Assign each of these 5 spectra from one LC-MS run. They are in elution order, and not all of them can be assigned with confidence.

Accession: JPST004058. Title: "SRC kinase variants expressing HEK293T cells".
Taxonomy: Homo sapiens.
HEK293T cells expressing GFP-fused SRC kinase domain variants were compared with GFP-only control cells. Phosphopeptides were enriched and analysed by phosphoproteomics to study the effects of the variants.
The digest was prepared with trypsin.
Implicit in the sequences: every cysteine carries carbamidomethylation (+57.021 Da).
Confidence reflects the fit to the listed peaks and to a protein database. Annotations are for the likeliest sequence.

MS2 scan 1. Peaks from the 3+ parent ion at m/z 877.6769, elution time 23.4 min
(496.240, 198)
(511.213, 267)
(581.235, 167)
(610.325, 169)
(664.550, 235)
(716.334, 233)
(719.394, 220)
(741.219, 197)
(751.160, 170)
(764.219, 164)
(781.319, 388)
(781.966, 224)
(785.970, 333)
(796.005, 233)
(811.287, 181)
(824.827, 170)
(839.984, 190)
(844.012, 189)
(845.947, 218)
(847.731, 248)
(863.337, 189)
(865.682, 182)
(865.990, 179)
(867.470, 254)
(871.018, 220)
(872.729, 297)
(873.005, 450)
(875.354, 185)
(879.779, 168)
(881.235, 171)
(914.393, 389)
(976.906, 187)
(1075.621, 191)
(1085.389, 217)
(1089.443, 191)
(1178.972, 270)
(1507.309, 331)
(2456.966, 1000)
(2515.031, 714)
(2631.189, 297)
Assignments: no assignments
Putative IDs: none found

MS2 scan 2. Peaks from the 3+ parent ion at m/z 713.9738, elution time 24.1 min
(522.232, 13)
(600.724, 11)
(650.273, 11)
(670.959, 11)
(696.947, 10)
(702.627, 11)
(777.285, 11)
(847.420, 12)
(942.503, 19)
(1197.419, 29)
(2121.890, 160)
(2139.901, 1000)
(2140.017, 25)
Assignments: 670.96: y17+++, 1197.42: b9, 2139.90: precursor
Putative IDs: {"ESRDY(ph)DVDHPGEADSVLR": 0.55, "ES(ph)RDYDVDHPGEADSVLR": 0.05}
The peaks do not settle the modification site.

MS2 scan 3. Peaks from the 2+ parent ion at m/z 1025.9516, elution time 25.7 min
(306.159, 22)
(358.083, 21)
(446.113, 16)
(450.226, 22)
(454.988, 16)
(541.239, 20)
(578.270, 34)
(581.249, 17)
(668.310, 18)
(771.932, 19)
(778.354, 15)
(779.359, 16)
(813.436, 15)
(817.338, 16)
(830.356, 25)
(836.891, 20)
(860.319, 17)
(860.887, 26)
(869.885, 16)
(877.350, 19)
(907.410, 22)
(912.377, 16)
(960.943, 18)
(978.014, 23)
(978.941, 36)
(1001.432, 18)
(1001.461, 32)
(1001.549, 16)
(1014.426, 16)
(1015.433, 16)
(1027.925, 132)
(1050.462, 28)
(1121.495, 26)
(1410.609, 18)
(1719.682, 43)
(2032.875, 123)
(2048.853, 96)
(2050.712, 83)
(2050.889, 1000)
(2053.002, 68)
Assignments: 306.16: y2, 578.27: y5, 778.35: y7, 1050.46: y10, 1121.50: y11, 877.35: y16++, 541.24: b4, 1001.43: b9, 912.38: b8-H2O, 2050.89: precursor
Putative IDs: {"ALIY(ph)NSSTAGSQAEQSGMR": 0.85}
Modifications: phosphorylation on Y4
Molecular formula: C80H132N25O34PS
Matched intensity: 54%
Cleavages seen: 7 of 18
Residues whose order the peaks leave open: A1-I3, N5-T8, G10-Q12, A13-E14, Q15-G17, M18-R19

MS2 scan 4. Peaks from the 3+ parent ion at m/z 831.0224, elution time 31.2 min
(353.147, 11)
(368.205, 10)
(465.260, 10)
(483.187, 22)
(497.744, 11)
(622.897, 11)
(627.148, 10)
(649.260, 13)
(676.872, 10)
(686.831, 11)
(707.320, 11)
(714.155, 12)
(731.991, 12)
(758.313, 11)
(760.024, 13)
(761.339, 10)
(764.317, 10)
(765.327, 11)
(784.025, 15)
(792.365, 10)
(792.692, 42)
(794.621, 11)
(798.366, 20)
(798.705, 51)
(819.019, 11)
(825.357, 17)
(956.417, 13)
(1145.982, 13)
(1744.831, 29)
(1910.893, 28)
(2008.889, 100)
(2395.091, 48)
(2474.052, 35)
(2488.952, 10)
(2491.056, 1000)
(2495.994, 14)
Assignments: 686.83: y11++, 1744.83: y15, 956.42: y16++, 2008.89: y17, 1145.98: y19++, 764.32: y19+++, 483.19: b4, 1910.89: y17-H3PO4, 649.26: b6-H3PO4, 758.31: b14-H3PO4++, 798.37: precursor-H3PO4+++, 825.36: precursor-NH3+++, 2491.06: precursor, 798.71: precursor-H3PO4+++ M+1
Putative IDs: {"LSTT(ph)PS(ph)PTSSLHEDGVEDFRR": 0.55, "LST(ph)TPS(ph)PTSSLHEDGVEDFRR": 0.15, "LS(ph)TTPS(ph)PTSSLHEDGVEDFRR": 0.15}
The peaks do not settle the modification site.

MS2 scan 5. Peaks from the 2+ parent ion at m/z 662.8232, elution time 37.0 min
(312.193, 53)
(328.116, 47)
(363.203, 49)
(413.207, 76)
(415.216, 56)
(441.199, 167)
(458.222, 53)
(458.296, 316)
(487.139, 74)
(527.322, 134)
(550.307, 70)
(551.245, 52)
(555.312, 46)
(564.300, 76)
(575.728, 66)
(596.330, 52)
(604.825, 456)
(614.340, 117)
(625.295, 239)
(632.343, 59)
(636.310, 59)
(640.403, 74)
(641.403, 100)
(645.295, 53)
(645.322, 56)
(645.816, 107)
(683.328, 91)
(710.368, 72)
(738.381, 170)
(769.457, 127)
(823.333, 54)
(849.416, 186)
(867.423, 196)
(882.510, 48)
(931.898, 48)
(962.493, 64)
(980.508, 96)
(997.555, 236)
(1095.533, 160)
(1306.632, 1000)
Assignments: 458.30: y4, 625.30: y5, 738.38: y6, 867.42: y7, 980.51: y8, 1095.53: y9, 458.22: b4, 527.32: y5-H3PO4, 640.40: y6-H3PO4, 849.42: y7-H2O, 962.49: y8-H2O, 997.56: y9-H3PO4, 328.12: b3-NH3, 441.20: b4-NH3, 683.33: b6-NH3, 312.19: internal-PLT
Putative IDs: {"QTDLELS(ph)PLTK": 0.99}
Modifications: phosphorylation on S7
Molecular formula: C54H94N13O23P
Matched intensity: 43%
Cleavages seen: 6 of 10
Residues whose order the peaks leave open: Q1-T2, P8-K11